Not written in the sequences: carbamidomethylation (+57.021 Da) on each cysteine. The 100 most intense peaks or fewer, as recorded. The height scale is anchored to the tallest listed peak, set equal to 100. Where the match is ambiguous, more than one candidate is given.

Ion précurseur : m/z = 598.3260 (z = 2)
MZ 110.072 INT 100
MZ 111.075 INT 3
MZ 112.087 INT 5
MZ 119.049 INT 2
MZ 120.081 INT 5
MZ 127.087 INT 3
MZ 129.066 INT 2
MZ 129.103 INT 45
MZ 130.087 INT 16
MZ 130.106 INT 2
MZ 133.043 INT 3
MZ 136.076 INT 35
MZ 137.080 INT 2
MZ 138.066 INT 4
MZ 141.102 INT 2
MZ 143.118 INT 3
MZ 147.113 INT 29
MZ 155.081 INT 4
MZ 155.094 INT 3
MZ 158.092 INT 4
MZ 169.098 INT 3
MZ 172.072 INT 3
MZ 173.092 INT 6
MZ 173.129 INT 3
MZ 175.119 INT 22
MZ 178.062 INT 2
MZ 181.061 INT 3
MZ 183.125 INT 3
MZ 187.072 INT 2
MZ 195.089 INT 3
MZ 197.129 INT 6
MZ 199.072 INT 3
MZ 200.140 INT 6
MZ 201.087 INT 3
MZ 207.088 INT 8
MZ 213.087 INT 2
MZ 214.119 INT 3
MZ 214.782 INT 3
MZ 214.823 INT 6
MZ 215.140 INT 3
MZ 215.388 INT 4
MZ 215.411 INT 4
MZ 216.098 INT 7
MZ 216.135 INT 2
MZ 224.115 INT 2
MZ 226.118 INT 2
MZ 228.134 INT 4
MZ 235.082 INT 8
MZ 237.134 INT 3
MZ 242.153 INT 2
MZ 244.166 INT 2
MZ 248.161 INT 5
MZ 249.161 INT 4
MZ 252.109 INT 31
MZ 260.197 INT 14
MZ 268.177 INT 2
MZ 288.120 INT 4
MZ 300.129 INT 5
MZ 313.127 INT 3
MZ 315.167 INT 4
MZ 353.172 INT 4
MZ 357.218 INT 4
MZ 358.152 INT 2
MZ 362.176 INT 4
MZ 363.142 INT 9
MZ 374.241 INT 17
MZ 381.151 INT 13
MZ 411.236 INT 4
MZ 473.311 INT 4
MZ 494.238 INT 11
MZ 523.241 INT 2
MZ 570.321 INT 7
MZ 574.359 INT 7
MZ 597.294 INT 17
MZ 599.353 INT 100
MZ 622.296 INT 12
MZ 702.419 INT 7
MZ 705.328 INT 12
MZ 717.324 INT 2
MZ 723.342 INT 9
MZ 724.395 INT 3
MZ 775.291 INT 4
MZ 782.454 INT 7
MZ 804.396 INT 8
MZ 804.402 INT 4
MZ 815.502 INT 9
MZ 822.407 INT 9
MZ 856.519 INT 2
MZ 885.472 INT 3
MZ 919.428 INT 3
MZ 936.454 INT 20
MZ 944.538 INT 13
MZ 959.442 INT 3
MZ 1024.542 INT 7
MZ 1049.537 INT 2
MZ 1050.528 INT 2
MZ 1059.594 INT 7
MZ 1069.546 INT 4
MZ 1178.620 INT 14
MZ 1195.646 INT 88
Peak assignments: 147.113: y1 +K, 260.197: y2 +I, 374.241: y3 +N, 473.311: y4 +V, 574.359: y5 +T, 702.419: y6 +Q, 815.502: y7 +I, 944.538: y8 +E, 252.109: b2 +HN, 381.151: b3 +E, 494.238: b4 +I, 622.296: b5 +Q, 723.342: b6 +T, 362.176: b6++, 822.407: b7 +V, 936.454: b8 +N, 1049.537: b9 +I, 129.103: y1-H2O, 130.087: y1-NH3, 357.218: y3-NH3, 235.082: b2-NH3, 363.142: b3-H2O, 705.328: b6-H2O, 353.172: b6-H2O++, 804.402: b7-H2O, 919.428: b8-NH3, 224.115: a2, 1195.646: precursor, 200.140: internal-NI-CO, 214.119: internal-VN, 228.134: internal-NI, 315.167: internal-TVN, 110.072: imm(H), 111.075: imm(H) iso1, 130.106: y1-H2O iso1
Candidate sequences:
  HNEIQTVNIK (prob. 99%)
Modifications: none
Molecular formula: C51H86N16O17
Monoisotopic mass: 1194.6357 Da
Intensity explained: 56%
Bonds covered: 8 of 9
Measured neutral mass: 1194.637 Da
Order not fixed by the main ion series: H1-N2

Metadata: Derived from Brachypodium distachyon. Sample details: material: leaf; health: healthy; extract: co-immunoprecipitation eluate, in-gel trypsin digest. The protease here was trypsin. Instrument of acquisition: Q Exactive HF. Where isotope peaks gave a fragment's charge, it was converted to its singly charged m/z.